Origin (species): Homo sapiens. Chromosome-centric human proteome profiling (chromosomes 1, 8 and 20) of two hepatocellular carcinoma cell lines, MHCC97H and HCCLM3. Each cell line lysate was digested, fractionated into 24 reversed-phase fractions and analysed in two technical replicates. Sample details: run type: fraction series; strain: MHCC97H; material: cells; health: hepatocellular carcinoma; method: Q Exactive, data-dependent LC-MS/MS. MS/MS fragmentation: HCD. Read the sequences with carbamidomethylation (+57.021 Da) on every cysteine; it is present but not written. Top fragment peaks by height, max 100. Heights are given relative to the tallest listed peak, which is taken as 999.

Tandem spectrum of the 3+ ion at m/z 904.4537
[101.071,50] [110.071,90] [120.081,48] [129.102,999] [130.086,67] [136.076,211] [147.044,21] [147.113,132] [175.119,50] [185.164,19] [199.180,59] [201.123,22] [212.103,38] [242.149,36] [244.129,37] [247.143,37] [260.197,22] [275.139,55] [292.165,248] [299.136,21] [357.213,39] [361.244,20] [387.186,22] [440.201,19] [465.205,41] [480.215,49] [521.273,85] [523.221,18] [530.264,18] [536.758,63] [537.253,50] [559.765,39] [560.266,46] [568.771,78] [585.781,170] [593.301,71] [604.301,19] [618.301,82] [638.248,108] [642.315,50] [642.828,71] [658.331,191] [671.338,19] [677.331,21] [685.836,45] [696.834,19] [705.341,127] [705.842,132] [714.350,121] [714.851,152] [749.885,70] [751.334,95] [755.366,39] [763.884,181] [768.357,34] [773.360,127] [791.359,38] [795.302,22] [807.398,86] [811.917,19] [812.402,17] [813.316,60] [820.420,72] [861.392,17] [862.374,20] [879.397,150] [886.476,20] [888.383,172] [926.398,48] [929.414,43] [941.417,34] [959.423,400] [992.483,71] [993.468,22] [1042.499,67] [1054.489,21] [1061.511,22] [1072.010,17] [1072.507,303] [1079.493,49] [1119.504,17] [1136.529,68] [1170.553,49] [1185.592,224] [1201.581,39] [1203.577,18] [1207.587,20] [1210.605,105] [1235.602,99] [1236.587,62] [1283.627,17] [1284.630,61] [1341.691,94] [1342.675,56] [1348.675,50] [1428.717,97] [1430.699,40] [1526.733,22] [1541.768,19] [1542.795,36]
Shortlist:
1. YKPNSSHDIQLSGVLIADDHCTIK - near certain, 99%
Modifications: only the fixed ones | Molecular formula: C117H187N33O39S | Calculated mass: 2710.3385 Da | Mass error: +0.3 ppm | Species: Homo sapiens
Fragment ions: 147.11 -> y1 | 260.20 -> y2 | 361.24 -> y3 | 521.27 -> y4 | 658.33 -> y5 | 773.36 -> y6 | 387.19 -> y6^2 | 888.38 -> y7 | 959.42 -> y8 | 480.22 -> y8^2 | 1072.51 -> y9 | 536.76 -> y9^2 | 1185.59 -> y10 | 593.30 -> y10^2 | 642.83 -> y11^2 | 1341.69 -> y12 | 671.34 -> y12^2 | 1428.72 -> y13 | 714.85 -> y13^2 | 1210.61 -> y22^2 | 807.40 -> y22^3 | 292.17 -> b2 | 677.33 -> b6 | 929.41 -> b8 | 465.21 -> b8^2 | 1042.50 -> b9 | 1170.55 -> b10 | 585.78 -> b10^2 | 1283.63 -> b11 | 642.32 -> b11^2 | 685.84 -> b12^2 | 714.35 -> b13^2 | 1526.73 -> b14 | 763.88 -> b14^2 | 820.42 -> b15^2 | 129.10 -> y1-H2O | 130.09 -> y1-NH3 | 941.42 -> y8-H2O | 1054.49 -> y9-H2O | 1201.58 -> y22-H2O^2 | 275.14 -> b2-NH3 | 705.34 -> b13-H2O^2 | 705.84 -> b13-NH3^2 | 755.37 -> b14-NH3^2 | 811.92 -> b15-NH3^2 | 201.12 -> internal LS | 212.10 -> internal PN | 242.15 -> internal IQ | 244.13 -> internal SGV | 299.14 -> internal PNS | 357.21 -> internal LSGV | 638.25 -> internal PNSSHD | 101.07 -> Q immonium | 110.07 -> H immonium | 136.08 -> Y immonium